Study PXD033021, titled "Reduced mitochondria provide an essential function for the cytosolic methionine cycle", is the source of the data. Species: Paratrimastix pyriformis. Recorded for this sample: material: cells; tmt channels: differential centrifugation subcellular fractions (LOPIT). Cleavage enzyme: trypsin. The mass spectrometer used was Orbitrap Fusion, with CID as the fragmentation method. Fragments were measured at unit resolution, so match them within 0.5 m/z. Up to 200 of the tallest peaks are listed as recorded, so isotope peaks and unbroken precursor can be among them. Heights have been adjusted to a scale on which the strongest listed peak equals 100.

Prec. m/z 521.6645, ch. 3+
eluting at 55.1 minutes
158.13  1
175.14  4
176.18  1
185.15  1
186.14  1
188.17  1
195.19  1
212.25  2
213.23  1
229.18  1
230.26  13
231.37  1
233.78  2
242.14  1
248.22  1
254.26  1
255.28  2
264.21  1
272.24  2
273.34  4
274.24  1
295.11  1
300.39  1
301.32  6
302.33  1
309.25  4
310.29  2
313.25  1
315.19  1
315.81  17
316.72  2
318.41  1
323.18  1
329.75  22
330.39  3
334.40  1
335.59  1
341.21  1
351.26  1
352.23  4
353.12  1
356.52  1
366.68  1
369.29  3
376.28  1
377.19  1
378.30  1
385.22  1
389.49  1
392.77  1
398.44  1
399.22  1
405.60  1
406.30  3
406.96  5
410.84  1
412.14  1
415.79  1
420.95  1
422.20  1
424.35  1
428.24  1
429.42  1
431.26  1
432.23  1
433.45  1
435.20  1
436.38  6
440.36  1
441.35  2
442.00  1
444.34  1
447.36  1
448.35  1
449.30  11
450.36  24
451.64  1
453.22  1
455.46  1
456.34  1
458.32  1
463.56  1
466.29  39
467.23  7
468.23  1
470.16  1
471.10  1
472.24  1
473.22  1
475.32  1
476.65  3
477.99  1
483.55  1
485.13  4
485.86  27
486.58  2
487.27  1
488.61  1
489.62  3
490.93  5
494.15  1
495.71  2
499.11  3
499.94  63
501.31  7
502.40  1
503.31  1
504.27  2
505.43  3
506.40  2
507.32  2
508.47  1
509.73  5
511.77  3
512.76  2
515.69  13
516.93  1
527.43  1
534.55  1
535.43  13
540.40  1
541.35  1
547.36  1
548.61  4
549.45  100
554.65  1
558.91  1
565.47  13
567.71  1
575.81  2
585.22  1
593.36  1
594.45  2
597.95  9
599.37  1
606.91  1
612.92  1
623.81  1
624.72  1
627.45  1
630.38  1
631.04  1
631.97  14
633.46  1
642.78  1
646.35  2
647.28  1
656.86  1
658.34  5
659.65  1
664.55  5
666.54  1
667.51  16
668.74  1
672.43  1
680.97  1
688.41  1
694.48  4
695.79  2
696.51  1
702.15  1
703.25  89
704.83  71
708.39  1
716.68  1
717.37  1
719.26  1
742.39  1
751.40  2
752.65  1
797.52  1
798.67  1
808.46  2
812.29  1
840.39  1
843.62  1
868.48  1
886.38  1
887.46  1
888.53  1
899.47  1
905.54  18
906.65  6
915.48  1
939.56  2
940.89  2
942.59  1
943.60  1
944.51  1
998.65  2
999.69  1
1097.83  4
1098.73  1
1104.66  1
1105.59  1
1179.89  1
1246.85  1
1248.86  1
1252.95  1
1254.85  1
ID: (tmt)-AK(tmt)PGSVVPPPR, confident, 99%
Modifications: a TMT 6/10/11-plex tag on the N-terminus and a TMT 6/10/11-plex tag on K2 | Elemental formula: C66[13C]8H125N17[15N]2O17 | Monoisotopic mass: 1561.9710 Da | Mass error: +0.4 ppm | Backbone bonds with an ion: 9 of 10 | Precursor neutral mass: 1561.972 Da | Order taken from the database: P3-G4
Explained peaks:
  175.14 y1
  255.28 y2-NH3
  272.24 y2
  273.34 a1
  301.32 b1
  329.75 b2++
  352.23 y3-NH3
  353.12 y3-NH3 isotope
  369.29 y3
  406.96 b4++
  441.35 b5-H2O++
  449.30 y4-NH3
  450.36 b5++
  466.29 y4
  467.23 y4 isotope
  499.94 b6++
  515.69 parent-H2O+++
  549.45 b7++
  565.47 y5
  597.95 b8++
  631.97 y10++
  658.34 b2
  664.55 y6
  751.40 y7
  905.54 y9
  906.65 y9 isotope
  1097.83 b7
  1098.73 b7 isotope